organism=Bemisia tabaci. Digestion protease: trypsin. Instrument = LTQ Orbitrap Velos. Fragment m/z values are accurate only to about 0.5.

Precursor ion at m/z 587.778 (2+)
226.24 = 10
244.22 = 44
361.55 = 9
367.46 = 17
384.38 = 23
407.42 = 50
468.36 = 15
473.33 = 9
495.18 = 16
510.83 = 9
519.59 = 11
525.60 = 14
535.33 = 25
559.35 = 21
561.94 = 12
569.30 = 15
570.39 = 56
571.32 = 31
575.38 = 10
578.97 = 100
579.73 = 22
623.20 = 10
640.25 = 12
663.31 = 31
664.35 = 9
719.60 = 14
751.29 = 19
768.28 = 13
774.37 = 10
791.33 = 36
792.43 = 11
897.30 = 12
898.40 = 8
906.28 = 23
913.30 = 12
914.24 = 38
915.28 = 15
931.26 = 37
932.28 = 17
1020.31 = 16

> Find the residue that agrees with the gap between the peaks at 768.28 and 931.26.
A difference of 162.98 is observed; it matches tyrosine (Y), residue mass 163.06.

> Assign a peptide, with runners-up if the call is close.
GPNDQQQYPK (prob. 0.99)

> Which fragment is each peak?
578.97  precursor-H2O^2+
407.42  y3
244.22  y2
931.26  b8
791.33  y6
663.31  y5
535.33  y4
906.28  y7
559.35  y9^2+
751.29  b7-NH3
932.28  b8 M+1
1020.31  y8
495.18  b5-NH3
768.28  b7
913.30  b8-H2O
640.25  b6
792.43  y6 M+1
226.24  y2-H2O
774.37  y6-NH3
623.20  b6-NH3
664.35  y5 M+1
510.83  y8^2+

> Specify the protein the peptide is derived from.
RNA helicase (BEMITA_LOCUS7489, A0A9P0AC14), residues 20 to 29.

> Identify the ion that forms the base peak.
The signal at m/z 578.97 is annotated precursor-H2O^2+: the whole peptide after loss of water.

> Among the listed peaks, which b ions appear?
b6, b7 and b8.